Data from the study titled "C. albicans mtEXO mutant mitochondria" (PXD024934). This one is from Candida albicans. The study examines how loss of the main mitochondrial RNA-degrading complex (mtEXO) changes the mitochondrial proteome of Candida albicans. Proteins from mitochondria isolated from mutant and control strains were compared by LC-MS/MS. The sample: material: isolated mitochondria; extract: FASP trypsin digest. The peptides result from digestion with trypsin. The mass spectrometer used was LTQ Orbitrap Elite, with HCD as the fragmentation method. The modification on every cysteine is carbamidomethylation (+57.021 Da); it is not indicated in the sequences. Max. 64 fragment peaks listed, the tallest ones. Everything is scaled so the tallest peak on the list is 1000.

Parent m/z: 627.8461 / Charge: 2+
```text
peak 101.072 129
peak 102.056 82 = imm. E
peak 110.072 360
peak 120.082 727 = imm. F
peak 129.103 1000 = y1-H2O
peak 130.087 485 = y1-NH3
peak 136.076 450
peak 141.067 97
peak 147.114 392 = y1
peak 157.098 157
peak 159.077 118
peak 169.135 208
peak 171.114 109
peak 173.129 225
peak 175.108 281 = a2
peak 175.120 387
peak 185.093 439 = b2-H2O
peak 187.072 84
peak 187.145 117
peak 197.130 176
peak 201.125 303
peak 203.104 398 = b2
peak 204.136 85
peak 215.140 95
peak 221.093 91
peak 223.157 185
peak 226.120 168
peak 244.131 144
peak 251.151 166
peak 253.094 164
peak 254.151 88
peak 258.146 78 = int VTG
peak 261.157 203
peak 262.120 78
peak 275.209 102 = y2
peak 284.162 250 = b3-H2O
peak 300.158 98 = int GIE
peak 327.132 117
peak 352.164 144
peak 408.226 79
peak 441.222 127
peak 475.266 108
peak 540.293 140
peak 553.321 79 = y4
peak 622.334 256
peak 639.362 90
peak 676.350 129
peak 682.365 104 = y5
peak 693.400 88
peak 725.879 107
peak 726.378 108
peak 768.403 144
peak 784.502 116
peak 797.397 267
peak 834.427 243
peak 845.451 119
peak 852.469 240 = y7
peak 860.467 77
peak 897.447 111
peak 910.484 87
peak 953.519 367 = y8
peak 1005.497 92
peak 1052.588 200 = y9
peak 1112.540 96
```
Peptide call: TTVTGIEMFKK
Match probability: 99%
Competing matches: n/a
Modifications: none | Chemical formula: C56H95N13O17S | Calculated mass: 1253.6690 Da | Precursor mass error: +6.9 ppm | Explained intensity: 42% | Backbone bonds with an ion: 7 of 10 | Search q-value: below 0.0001 | Protein: Elongation factor Tu (TUF1, Q5ABC3) | Position in protein: 281-291 | Protein's organism: Candida albicans | Residues whose order the peaks leave open: G5-I6, M8-F9